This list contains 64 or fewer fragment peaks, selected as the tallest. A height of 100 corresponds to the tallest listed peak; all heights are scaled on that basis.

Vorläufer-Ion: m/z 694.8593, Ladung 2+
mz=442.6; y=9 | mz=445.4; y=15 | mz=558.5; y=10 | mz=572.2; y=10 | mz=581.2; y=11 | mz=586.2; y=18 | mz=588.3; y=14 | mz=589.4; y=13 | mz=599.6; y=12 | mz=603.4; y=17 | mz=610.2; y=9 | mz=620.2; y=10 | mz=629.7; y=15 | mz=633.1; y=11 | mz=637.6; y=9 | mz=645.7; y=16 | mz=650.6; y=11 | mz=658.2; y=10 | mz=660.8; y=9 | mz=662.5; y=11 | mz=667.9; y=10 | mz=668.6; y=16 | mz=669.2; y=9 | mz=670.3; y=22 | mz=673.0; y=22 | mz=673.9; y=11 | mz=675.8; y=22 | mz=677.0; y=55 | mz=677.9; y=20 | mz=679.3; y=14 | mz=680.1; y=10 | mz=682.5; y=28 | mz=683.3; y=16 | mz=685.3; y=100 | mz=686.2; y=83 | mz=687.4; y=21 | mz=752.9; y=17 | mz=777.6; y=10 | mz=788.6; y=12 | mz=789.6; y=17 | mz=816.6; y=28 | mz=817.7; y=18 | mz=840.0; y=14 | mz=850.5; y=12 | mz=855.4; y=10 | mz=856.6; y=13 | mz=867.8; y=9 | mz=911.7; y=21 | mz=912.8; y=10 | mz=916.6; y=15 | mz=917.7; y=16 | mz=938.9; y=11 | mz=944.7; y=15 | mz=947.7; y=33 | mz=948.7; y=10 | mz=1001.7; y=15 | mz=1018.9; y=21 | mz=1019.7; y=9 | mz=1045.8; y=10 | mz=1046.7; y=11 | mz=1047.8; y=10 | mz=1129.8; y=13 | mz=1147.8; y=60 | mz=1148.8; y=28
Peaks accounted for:
445.4	y4
558.5	y5 +I
816.6	y7 +EE
947.7	y8 +M
1018.9	y9 +A
1147.8	y10 +E
442.6	b4
944.7	b8
1001.7	b9 +G
1129.8	b10 or y10-H2O
817.7	y7 M+1
948.7	y8 M+1
1019.7	y9 M+1
1148.8	y10 M+1
Potential peptides:
1. LQEAMEEIGQLK, probability 0.99
Modified residues: none
Formula: C59H101N15O21S
Calculated mass: 1387.7017 Da
Error: +1.7 ppm
Backbone bonds with an ion: 7 of 11
Species: Selaginella moellendorffii
Observed mass: 1387.704 Da
Order not shown by the fragments: L1-Q2, Q10-K12

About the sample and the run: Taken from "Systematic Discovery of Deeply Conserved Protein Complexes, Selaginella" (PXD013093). Source organism: Selaginella moellendorffii. Sample details: run type: fraction series; material: green tissue; extract: native protein extract, size exclusion chromatography; fraction: SEC fraction 04. Proteins were cut into peptides with trypsin. Recorded on Orbitrap Fusion Lumos. Expect fragment mass errors of up to 0.5 m/z.